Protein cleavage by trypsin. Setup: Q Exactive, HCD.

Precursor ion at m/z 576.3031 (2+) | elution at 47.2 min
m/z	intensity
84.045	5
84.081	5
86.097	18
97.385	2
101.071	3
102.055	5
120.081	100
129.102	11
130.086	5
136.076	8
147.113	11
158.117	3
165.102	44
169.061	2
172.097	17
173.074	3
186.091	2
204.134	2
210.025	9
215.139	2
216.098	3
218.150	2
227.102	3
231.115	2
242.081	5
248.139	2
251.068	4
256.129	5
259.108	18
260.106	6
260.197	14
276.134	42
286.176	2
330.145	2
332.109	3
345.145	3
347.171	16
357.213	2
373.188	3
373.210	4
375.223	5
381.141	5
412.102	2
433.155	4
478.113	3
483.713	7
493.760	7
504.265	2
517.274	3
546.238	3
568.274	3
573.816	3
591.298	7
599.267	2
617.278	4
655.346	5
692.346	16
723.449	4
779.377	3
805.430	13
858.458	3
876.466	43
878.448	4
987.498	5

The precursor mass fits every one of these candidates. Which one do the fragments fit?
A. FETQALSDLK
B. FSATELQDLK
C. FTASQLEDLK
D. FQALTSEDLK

Option D. Totals of matched b and y ions: 3 for A, 4 for B, 5 for C and 10 for D.

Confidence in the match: almost certain
Matched peaks: 84.045 imm E-H2O | 84.081 imm K-NH3 | 86.097 imm L/I | 101.071 imm Q | 102.055 imm E | 120.081 imm F | 129.102 y1-H2O+ | 130.086 y1-NH3+ | 147.113 y1+ | 215.139 int. LT | 248.139 a2+ | 259.108 b2-NH3+ | 260.197 y2+ | 276.134 b2+ | 286.176 int. ALT | 330.145 b3-NH3+ | 332.109 int. SED | 347.171 b3+ | 357.213 y3-H2O+ | 373.210 int. ALTS | 375.223 y3+ | 433.155 int. TSED | 493.760 y9-H2O++ | 504.265 y4+ | 591.298 y5+ | 692.346 y6+ | 805.430 y7+ | 858.458 y8-H2O+ | 876.466 y8+ | 987.498 y9-NH3+